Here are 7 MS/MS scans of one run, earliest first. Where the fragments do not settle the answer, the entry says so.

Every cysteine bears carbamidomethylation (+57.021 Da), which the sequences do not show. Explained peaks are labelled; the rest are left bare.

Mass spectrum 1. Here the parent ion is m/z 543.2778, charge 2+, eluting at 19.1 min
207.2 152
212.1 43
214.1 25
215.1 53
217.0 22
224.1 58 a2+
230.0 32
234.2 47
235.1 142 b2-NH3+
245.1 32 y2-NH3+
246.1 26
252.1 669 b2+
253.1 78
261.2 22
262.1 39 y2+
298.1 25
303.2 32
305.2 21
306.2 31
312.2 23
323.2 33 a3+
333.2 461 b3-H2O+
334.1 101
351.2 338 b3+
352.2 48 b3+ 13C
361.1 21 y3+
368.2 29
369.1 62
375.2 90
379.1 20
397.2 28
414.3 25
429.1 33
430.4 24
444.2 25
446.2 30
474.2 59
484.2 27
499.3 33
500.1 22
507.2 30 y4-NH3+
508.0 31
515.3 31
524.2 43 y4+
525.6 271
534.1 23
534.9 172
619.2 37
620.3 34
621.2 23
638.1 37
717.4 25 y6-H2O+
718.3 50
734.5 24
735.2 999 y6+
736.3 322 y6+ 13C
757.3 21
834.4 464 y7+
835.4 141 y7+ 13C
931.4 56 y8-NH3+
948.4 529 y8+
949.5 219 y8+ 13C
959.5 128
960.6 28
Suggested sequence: HNVPNYVSR
Probability: 99%
Molecular formula: C47H72N16O14 | Precursor error: -0.3 ppm | Bond coverage: 6 of 8 | Protein match: Toxin YokI (yokI, O31998)

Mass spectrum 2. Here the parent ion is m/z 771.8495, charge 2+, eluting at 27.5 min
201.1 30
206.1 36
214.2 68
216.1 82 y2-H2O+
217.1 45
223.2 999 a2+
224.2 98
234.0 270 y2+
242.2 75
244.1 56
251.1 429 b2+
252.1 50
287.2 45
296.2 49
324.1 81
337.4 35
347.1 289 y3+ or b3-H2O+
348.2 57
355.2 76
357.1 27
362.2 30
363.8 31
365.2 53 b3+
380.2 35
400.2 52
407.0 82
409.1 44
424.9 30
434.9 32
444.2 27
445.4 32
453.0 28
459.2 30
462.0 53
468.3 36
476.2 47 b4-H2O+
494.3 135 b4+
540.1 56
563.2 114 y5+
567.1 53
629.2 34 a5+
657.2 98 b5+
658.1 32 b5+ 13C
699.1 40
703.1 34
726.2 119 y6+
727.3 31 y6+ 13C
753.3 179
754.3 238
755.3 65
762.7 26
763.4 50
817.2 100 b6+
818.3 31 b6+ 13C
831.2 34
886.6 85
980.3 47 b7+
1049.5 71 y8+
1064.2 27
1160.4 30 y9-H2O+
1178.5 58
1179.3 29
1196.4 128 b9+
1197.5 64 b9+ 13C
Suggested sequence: HINEYCYTDLSK
Probability: 99%
Molecular formula: C67H99N17O23S | Precursor error: +1.6 ppm | Bond coverage: 8 of 11 | Protein match: Polyketide synthase PksM (pksM, P40872)

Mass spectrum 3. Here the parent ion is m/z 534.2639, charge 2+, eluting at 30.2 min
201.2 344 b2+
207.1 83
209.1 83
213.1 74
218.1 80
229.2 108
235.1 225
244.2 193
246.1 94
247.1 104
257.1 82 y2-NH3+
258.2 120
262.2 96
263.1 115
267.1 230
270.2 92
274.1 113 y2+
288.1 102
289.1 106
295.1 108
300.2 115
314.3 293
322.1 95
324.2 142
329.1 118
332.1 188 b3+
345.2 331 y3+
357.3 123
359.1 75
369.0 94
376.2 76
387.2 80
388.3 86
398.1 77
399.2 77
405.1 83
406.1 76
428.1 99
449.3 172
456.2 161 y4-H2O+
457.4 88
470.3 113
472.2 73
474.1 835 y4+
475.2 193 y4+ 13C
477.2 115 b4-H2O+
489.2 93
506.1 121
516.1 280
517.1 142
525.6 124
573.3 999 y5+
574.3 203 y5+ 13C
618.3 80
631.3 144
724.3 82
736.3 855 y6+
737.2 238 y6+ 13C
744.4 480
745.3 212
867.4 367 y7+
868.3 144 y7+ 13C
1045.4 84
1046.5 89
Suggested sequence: EAMYVEAVR
Probability: 99%
Molecular formula: C46H74N12O15S | Precursor error: +1.4 ppm | Bond coverage: 6 of 8 | Protein match: ESX secretion system protein YukB (yukB, C0SPA7)

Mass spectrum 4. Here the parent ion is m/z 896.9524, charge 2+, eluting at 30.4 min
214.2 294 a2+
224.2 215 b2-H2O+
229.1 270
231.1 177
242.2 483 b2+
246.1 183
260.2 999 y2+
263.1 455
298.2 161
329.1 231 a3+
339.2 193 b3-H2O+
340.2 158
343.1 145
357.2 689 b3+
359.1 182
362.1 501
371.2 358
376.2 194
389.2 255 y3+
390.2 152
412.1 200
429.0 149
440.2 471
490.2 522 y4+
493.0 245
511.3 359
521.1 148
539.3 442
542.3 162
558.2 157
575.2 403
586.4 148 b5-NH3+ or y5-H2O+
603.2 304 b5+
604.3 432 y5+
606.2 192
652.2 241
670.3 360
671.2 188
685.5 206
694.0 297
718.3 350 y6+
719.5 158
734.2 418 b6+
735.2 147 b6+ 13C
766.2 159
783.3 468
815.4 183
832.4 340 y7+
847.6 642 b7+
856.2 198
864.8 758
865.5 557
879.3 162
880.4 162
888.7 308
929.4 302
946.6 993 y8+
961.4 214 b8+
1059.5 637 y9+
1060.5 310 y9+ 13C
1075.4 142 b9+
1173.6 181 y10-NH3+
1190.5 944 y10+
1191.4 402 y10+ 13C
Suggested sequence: KIDM(ox)VMINNNNTELK
Probability: 99%
Molecular formula: C74H129N21O26S2 | Precursor error: +2.4 ppm | Bond coverage: 11 of 14 | Protein match: Oligopeptide-binding protein OppA (oppA, P24141)

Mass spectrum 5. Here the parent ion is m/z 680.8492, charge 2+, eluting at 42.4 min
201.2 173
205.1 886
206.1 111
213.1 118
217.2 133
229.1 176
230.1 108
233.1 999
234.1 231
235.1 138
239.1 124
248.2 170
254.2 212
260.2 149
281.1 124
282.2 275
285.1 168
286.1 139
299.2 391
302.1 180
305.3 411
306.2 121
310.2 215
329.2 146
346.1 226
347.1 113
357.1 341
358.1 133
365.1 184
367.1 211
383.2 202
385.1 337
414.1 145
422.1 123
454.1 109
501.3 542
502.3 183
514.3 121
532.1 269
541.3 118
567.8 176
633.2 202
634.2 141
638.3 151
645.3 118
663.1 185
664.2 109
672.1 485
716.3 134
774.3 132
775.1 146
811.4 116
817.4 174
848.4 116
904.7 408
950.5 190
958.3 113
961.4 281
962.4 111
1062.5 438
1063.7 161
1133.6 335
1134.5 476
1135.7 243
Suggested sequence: no reliable match

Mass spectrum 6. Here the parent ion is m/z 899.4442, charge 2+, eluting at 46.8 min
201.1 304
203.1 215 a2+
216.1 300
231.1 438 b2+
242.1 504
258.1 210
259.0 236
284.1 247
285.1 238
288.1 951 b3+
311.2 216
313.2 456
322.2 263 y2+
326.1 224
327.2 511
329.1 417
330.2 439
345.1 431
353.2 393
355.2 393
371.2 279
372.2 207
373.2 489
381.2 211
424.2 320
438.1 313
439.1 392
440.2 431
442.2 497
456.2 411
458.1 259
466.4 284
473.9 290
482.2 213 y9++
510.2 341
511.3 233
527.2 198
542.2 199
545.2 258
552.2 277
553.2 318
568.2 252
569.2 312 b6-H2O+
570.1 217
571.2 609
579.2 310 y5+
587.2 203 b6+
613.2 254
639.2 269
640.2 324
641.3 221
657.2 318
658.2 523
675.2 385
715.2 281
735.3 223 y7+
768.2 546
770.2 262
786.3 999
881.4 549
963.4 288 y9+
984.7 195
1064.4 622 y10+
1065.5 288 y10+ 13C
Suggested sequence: TEGISVFTNNGVAGEFR
Probability: 90%
Molecular formula: C78H120N22O27 | Precursor error: +2.5 ppm | Bond coverage: 8 of 16 | Protein match: Probable xanthine dehydrogenase subunit D (pucD, O32144)

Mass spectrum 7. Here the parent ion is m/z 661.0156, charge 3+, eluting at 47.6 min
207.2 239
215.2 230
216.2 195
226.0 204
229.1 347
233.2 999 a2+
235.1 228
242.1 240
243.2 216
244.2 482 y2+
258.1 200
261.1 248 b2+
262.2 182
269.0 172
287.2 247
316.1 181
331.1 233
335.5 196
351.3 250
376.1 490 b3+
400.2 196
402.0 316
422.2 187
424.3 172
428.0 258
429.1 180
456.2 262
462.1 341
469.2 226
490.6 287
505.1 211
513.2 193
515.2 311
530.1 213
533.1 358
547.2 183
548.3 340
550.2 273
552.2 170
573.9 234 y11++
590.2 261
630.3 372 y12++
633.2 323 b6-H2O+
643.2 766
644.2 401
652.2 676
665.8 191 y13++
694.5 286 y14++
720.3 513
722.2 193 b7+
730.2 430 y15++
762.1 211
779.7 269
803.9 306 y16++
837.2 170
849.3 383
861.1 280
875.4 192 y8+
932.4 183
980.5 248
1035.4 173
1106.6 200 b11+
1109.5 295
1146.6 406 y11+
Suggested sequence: FIDFAGAIGTLNVGHSHPK
Probability: 99%
Molecular formula: C91H137N25O25 | Precursor error: +1.6 ppm | Bond coverage: 9 of 18 | Protein match: Probable 4-aminobutyrate aminotransferase (gabT, P94427)

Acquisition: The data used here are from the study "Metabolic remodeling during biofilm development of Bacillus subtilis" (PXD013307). Source organism: Bacillus subtilis subsp. subtilis NCIB 3610 = ATCC 6051 = DSM 10. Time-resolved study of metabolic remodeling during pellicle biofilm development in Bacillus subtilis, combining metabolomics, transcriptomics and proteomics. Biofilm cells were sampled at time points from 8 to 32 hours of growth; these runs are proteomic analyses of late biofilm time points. Recorded for this sample: strain: NCIB 3610; material: pellicle biofilm cells; time: 32 h. The proteins underwent trypsin digestion. Fragmentation was done with HCD. Fragment m/z values are accurate only to about 0.5.